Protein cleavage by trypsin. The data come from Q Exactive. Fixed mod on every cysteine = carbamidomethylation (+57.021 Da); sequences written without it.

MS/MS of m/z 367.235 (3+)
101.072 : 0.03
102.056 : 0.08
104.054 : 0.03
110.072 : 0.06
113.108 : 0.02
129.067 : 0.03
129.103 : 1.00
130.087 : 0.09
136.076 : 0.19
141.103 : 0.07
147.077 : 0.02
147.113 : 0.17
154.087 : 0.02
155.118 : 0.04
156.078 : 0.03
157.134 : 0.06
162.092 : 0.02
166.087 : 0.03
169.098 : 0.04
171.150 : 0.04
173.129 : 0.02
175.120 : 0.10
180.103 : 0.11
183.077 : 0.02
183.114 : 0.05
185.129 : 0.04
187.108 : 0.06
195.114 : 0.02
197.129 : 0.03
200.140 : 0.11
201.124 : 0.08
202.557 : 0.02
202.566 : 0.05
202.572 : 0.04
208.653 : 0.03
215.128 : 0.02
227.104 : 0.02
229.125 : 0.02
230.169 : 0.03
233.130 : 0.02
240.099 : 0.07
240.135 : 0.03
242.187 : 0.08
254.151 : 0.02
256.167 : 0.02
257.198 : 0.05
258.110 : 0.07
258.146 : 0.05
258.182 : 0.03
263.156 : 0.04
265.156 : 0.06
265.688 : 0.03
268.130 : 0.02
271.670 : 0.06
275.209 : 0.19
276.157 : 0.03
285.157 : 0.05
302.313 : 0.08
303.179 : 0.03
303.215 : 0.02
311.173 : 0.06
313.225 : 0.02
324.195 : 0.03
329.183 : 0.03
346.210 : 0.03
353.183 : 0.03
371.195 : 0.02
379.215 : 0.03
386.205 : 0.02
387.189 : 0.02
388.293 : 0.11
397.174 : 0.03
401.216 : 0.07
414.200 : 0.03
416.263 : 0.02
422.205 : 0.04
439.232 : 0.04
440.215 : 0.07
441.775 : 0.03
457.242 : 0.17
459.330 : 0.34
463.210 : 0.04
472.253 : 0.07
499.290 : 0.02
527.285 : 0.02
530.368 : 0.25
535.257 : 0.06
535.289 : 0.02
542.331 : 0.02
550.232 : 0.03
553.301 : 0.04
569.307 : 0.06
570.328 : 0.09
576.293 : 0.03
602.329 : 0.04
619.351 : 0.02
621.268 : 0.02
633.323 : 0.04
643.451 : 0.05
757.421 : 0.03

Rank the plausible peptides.
AKEQLAALKK (99%)

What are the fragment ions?
129.103 [y(1)-H2O], 459.330 [y(4)], 530.368 [y(5)], 275.209 [y(2)], 147.113 [y(1)], 457.242 [b(4)], 200.140 [b(2)], 388.293 [y(3)], 570.328 [b(5)], 130.087 [y(1)-NH3], 102.056 [immonium E], 440.215 [b(4)-NH3], 311.173 [b(3)-H2O], 183.114 [b(2)-NH3], 257.198 [y(2)-H2O], 643.451 [y(6)], 439.232 [b(4)-H2O], 553.301 [b(5)-NH3], 265.688 [y(5)++], 353.183 [internal EQL-H2O], 329.183 [b(3)], 441.775 [y(8)-H2O++], 101.072 [immonium Q], 230.169 [y(4)++], 258.182 [y(2)-NH3], 256.167 [internal LAA], 542.331 [a(5)], 371.195 [internal EQL], 499.290 [internal KEQL], 386.205 [internal KEQ], 313.225 [internal ALK], 229.125 [b(4)++]

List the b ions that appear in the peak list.
b2, b3, b4 and b5.

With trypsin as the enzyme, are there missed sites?
2, on the C-terminal side of K2 and K9.